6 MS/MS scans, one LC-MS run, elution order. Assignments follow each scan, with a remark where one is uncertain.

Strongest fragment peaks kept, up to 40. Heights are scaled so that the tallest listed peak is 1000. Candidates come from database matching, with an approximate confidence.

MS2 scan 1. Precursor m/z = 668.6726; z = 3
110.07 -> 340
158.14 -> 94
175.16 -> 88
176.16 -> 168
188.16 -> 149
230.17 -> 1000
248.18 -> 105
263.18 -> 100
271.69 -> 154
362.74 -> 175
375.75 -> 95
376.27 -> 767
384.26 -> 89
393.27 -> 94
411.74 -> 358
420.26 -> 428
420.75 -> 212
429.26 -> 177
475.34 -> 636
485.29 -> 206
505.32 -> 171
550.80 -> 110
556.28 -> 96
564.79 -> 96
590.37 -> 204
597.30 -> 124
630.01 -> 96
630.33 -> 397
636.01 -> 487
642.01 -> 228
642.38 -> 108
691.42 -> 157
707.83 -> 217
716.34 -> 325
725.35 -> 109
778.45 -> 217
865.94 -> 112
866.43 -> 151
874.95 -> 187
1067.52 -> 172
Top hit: [TMT6plex]-RRLS[Phospho]DC[Carbamidomethyl]ESTDVK[TMT6plex] 99%
Theoretical neutral mass: 2002.9913 Da
Cleavages seen: 7 of 11
Protein match: Probable helicase senataxin (SETX, Q7Z333)
Order taken from the database: R1-R2, L3-D5, C6-E7
Ion assignments:
376.27  y1
475.34  y2
590.37  y3
691.42  y4
778.45  y5
1067.52  y7
271.69  b2^2+
263.18  b2-NH3^2+
362.74  b4-H3PO4^2+
420.26  b5-H3PO4^2+
564.79  b7-H3PO4^2+
716.34  b10-H3PO4^2+
636.01  prec-H3PO4^3+
230.17  cleaved tag

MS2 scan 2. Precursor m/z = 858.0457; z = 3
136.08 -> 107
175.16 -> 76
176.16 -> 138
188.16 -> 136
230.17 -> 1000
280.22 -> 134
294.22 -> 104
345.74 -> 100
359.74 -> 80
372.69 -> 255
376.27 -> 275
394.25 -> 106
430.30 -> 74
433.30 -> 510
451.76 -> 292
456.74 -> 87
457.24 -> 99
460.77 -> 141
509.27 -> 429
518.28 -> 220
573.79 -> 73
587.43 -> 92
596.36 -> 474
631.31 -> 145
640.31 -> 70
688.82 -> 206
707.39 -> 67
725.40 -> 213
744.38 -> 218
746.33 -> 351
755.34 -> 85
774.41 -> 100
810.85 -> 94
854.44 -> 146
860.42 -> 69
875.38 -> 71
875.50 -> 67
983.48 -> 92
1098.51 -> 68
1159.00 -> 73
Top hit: [TMT6plex]-K[TMT6plex]MS[Phospho]DDEDDDEEEYGK[TMT6plex] 99%
Theoretical neutral mass: 2571.1180 Da
Cleavages seen: 9 of 14
Protein match: Transcription elongation factor SPT6 (SUPT6H, Q7KZ85)
Order taken from the database: S3-D8
Ion assignments:
376.27  y1
433.30  y2
596.36  y3
725.40  y4
854.44  y5
983.48  y6
1098.51  y7
587.43  b1
294.22  b1^2+
359.74  b2^2+
707.39  y4-H2O
394.25  b3-H3PO4^2+
451.76  b4-H3PO4^2+
509.27  b5-H3PO4^2+
573.79  b6-H3PO4^2+
631.31  b7-H3PO4^2+
688.82  b8-H3PO4^2+
746.33  b9-H3PO4^2+
810.85  b10-H3PO4^2+
875.38  b11-H3PO4^2+
136.08  Y immonium
230.17  cleaved tag

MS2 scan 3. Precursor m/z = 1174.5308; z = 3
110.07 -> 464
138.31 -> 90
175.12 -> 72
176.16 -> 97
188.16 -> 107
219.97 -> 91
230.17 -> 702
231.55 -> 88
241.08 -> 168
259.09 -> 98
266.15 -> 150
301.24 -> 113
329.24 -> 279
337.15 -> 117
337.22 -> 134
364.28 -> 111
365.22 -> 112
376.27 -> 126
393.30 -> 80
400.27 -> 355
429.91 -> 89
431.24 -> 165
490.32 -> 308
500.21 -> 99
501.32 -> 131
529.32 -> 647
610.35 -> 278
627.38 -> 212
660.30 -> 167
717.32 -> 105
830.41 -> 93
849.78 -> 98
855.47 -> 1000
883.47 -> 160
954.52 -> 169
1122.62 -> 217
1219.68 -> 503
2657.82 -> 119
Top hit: [TMT6plex]-VAEPGAEATS[Phospho]STGEESGS[Phospho]EHPPAVPMHNK[TMT6plex] 10%; alternatively [TMT6plex]-VAEPGAEATS[Phospho]STGEES[Phospho]GSEHPPAVPMHNK[TMT6plex] 10%; alternatively [TMT6plex]-VAEPGAEATS[Phospho]S[Phospho]TGEESGSEHPPAVPMHNK[TMT6plex] 10%; alternatively [TMT6plex]-VAEPGAEATSS[Phospho]TGEESGS[Phospho]EHPPAVPMHNK[TMT6plex] 5%; alternatively other 65%
Ion assignments, taking the likeliest candidate:
376.27  y1
490.32  y2
627.38  y3
855.47  y5
1122.62  y8
1219.68  y9
610.35  y9^2+
329.24  b1
400.27  b2
529.32  b3
883.47  b7
954.52  b8
301.24  a1
501.32  a3
241.08  int. EE-H2O
259.09  int. EE
266.15  int. PPA
365.22  int. PPAV
110.07  H immonium
230.17  cleaved tag

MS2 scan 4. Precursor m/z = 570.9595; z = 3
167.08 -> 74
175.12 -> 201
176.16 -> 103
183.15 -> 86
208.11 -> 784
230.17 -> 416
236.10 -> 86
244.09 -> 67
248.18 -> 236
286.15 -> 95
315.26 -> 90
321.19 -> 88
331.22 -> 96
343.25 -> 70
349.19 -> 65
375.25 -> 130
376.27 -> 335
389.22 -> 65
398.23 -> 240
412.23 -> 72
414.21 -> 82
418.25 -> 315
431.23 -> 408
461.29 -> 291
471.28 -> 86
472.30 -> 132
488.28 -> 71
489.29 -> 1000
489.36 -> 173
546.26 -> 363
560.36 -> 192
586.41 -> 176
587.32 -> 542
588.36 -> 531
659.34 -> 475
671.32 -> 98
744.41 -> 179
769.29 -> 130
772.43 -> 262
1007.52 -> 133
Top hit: [TMT6plex]-TSAVSS[Phospho]PLLDQQR 75%; alternatively [TMT6plex]-TSAVS[Phospho]SPLLDQQR 20%
Protein match: Zinc finger CCCH domain-containing protein 13 (ZC3H13, Q5T200)
Ion assignments, taking the likeliest candidate:
175.12  y1
431.23  y3
546.26  y4
659.34  y5
772.43  y6
331.22  b1
418.25  b2
489.29  b3
588.36  b4
286.15  y2-NH3
414.21  y3-NH3
471.28  b3-H2O
744.41  b6-H3PO4
461.29  a3
560.36  a4
244.09  int. DQ
230.17  cleaved tag

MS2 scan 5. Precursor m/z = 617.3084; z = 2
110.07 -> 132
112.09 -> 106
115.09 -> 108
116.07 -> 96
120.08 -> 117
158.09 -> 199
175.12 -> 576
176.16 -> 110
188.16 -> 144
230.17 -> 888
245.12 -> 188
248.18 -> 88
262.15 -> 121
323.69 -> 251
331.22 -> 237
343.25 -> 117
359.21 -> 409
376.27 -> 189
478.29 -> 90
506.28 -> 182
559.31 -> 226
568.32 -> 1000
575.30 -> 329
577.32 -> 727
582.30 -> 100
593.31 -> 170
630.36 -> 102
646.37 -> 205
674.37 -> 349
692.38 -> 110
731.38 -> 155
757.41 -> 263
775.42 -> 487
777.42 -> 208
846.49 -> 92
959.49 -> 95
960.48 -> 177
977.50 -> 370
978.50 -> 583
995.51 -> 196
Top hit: [TMT6plex]-EFSVT[Phospho]VSR 98%
Theoretical neutral mass: 1232.6005 Da
Cleavages seen: 6 of 7
Protein match: Cytospin-B (SPECC1, Q5M775)
Order taken from the database: T5-V6
Ion assignments:
175.12  y1
262.15  y2
359.21  b1
506.28  b2
593.31  b3
692.38  b4
158.09  y1-NH3
245.12  y2-NH3
630.36  y6-H3PO4
777.42  y7-H3PO4
575.30  b3-H2O
674.37  b4-H2O
775.42  b5-H3PO4
331.22  a1
478.29  a2
568.32  prec-H3PO4^2+
112.09  R-NH3 immonium
120.08  F immonium
230.17  cleaved tag

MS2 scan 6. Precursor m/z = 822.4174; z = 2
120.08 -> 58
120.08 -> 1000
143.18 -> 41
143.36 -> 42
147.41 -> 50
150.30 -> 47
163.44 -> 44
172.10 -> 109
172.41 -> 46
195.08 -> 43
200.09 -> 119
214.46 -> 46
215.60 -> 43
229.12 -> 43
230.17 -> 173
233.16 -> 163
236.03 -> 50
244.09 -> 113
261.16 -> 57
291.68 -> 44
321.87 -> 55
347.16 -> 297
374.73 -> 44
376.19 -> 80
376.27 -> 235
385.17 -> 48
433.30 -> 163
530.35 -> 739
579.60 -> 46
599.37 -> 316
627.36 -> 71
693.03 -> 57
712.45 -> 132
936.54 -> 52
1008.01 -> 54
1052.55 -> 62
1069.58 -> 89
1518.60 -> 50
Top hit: [Acetyl]-LS[Phospho]EVLLVS[Phospho]APGK[TMT6plex] 90%
Theoretical neutral mass: 1642.8187 Da
Cleavages seen: 3 of 11
Protein match: Mevalonate kinase (MVK, Q03426)
Order taken from the database: L1-A9
Ion assignments:
376.27  y1
433.30  y2
530.35  y3
230.17  cleaved tag

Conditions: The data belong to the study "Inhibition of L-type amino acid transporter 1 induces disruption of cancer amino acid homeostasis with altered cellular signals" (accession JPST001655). The biological source of the sample is Homo sapiens. The sample: material: biliary tract cancer cells; strain: KKU-055; time: 30 min; extract: Fe(III)-IMAC phosphopeptide enrichment. Proteins were proteolysed with trypsin. The instrument in this experiment was Q Exactive.